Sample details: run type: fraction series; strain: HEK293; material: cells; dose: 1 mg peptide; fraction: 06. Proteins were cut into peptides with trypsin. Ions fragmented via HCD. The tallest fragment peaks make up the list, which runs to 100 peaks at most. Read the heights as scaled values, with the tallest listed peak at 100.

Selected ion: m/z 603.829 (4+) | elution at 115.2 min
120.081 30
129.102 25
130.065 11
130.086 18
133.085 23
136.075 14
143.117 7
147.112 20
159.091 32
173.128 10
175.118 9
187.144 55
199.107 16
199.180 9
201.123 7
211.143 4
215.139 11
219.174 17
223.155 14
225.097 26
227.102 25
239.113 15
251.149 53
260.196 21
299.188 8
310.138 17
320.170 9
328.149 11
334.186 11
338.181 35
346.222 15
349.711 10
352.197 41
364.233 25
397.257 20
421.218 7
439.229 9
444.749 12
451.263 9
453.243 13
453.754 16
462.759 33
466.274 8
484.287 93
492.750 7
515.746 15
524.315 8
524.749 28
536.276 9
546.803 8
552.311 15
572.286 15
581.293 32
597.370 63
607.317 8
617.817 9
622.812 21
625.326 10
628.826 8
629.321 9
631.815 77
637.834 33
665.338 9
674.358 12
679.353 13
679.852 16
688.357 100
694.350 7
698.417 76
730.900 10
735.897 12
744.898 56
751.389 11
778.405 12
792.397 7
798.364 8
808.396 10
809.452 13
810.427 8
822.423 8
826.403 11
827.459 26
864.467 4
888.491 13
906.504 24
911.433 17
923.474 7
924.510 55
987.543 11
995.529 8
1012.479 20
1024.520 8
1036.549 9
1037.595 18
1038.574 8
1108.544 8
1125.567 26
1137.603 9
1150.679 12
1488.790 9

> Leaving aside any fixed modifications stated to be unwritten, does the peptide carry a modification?
Yes, the peptide is modified: deamidation on Q15.

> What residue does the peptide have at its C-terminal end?
Lysine (K).

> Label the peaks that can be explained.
{"147.112": "y(1) +K", "260.196": "y(2) +L", "397.257": "y(3) +H", "484.287": "y(4) +S", "597.370": "y(5) +L", "299.188": "y(5)²⁺", "698.417": "y(6) +T", "349.711": "y(6)²⁺", "827.459": "y(7) +Q(+0.98)", "924.510": "y(8) +P", "462.759": "y(8)²⁺", "1037.595": "y(9) +I", "1150.679": "y(10) +L", "215.139": "b(2) +TL", "352.197": "b(3) +H", "453.243": "b(4) +T", "625.326": "b(6) +TA", "826.403": "b(8) +SN", "1012.479": "b(9) +W", "1125.567": "b(10) +L", "631.815": "b(11)²⁺ +H", "688.357": "b(12)²⁺ +L", "1488.790": "b(13) +I", "744.898": "b(13)²⁺", "129.102": "y(1)-H2O", "130.086": "y(1)-NH3", "466.274": "y(4)-H2O", "809.452": "y(7)-H2O", "810.427": "y(7)-NH3", "906.504": "y(8)-H2O", "453.754": "y(8)-H2O²⁺", "334.186": "b(3)-H2O", "536.276": "b(5)-H2O", "607.317": "b(6)-H2O", "694.350": "b(7)-H2O", "808.396": "b(8)-H2O", "1108.544": "b(10)-NH3", "622.812": "b(11)-H2O²⁺", "679.353": "b(12)-H2O²⁺", "735.897": "b(13)-H2O²⁺", "187.144": "a(2)", "173.128": "int(LS-CO)", "199.107": "int(PQ(+0.98)-CO)", "201.123": "int(LS)", "211.143": "int(IP)", "223.155": "int(LH-CO)", "225.097": "int(SH)", "227.102": "int(PQ(+0.98))", "239.113": "int(HT)", "251.149": "int(LH)", "310.138": "int(PQ(+0.98)T-H2O)", "320.170": "int(LSH-H2O)", "328.149": "int(PQ(+0.98)T)", "338.181": "int(LSH)", "364.233": "int(LHL)", "439.229": "int(TLSH)", "451.263": "int(LSHL)", "159.091": "imm W", "679.852": "b(12)-H2O²⁺ isotope"}

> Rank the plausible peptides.
TLHTTASNWLHLIPQ(+0.98)TLSHLK - firm

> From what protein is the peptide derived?
Cytoplasmic dynein 1 heavy chain 1 (DYNC1H1, Q14204), residues 4379 to 4399.

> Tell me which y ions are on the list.
y1, y2, y3, y4, y5, y6, y7, y8, y9 and y10.

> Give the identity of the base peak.
You are looking at b(12)²⁺ at m/z 688.357, which corresponds to the first 12 residues (TLHTTASNWLHL), charge 2+.

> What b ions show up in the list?
b2, b3, b4, b6, b8, b9, b10, b11, b12 and b13.